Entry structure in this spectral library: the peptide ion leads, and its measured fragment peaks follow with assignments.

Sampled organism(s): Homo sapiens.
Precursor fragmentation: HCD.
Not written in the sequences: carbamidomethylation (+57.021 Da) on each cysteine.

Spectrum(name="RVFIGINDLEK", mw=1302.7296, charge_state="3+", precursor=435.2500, data={120.081: (95, "b2-NH3²⁺"), 129.102: (47, "y1-H2O"), 130.086: (36, "y1-NH3"), 143.118: (97, "internal IG-CO"), 147.113: (65, "y1"), 157.108: 23, 157.133: 17, 171.112: (27, "internal IG"), 175.119: 17, 201.123: (26, "internal DL-CO"), 208.953: 25, 210.950: 65, 211.155: 30, 212.947: 18, 228.182: (43, "a2"), 229.118: (17, "internal DL"), 230.077: (102, "internal ND"), 233.164: 19, 239.149: (15, "b2-NH3"), 240.133: 31, 243.133: (20, "internal LE"), 244.671: 31, 255.192: 14, 256.176: (97, "b2"), 258.145: (113, "y2-H2O"), 276.155: (105, "y2"), 285.155: (13, "internal GIN"), 292.631: 21, 298.139: 16, 315.165: 15, 322.916: 22, 326.134: 20, 343.160: (113, "internal IND"), 375.249: (202, "a3"), 385.233: (24, "b3-H2O"), 386.217: (19, "b3-NH3"), 389.238: (124, "y3"), 400.181: (48, "internal GIND"), 403.244: (754, "b3"), 425.213: 13, 451.229: 16, 468.243: 15, 471.310: 14, 472.201: (34, "internal NDLE"), 485.273: 19, 488.334: (147, "a4"), 504.266: (123, "y4"), 516.329: (124, "b4"), 529.360: 13, 545.355: (106, "a5"), 556.325: (18, "b5-NH3"), 564.312: 15, 573.350: (1000, "b5"), 600.296: (19, "y5-H2O"), 601.281: (101, "y5-NH3"), 618.308: (514, "y5"), 629.276: 29, 658.438: (77, "a6"), 685.364: 27, 686.439: (72, "b6"), 731.392: (94, "y6"), 771.385: (34, "y7-NH3"), 788.413: (277, "y7"), 915.503: (20, "b8")})
Reliability: 0.99

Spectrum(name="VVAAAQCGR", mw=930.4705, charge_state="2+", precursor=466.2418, data={110.072: 54, 112.896: 68, 114.893: 21, 115.087: (75, "internal AA-CO"), 116.071: 20, 120.081: 16, 129.103: 187, 130.086: 28, 133.043: (19, "imm. C(cam)"), 136.076: 25, 143.081: (78, "internal AA"), 143.118: (32, "internal VA-CO"), 147.113: 65, 158.093: (24, "y1-NH3"), 166.101: 20, 171.113: (32, "internal VA"), 171.150: (646, "a2"), 173.128: 19, 174.896: 88, 175.120: (136, "y1"), 176.895: 27, 180.102: 28, 188.048: 17, 196.878: 74, 197.128: 16, 198.876: 25, 199.145: (317, "b2"), 200.103: (18, "internal AQ"), 201.123: 17, 212.852: 88, 214.850: 29, 221.458: 185, 226.118: 20, 232.141: (23, "y2"), 252.109: 63, 260.619: (19, "y4²⁺"), 270.182: (119, "b3"), 280.096: 32, 286.151: 19, 296.136: (20, "y5²⁺"), 310.176: 22, 338.167: 24, 341.217: (22, "b4"), 360.090: 59, 361.025: 57, 363.024: 71, 370.849: 32, 375.146: (20, "y3-NH3"), 392.171: (63, "y3"), 403.135: 63, 428.001: 16, 433.086: 31, 458.236: 19, 520.231: (108, "y4"), 574.319: 19, 591.268: (224, "y5"), 662.305: (265, "y6"), 717.349: 22, 732.393: 21, 733.342: (1000, "y7"), 733.415: 32, 734.274: 18, 832.405: (87, "y8"), 895.447: 73})
Reliability: 0.99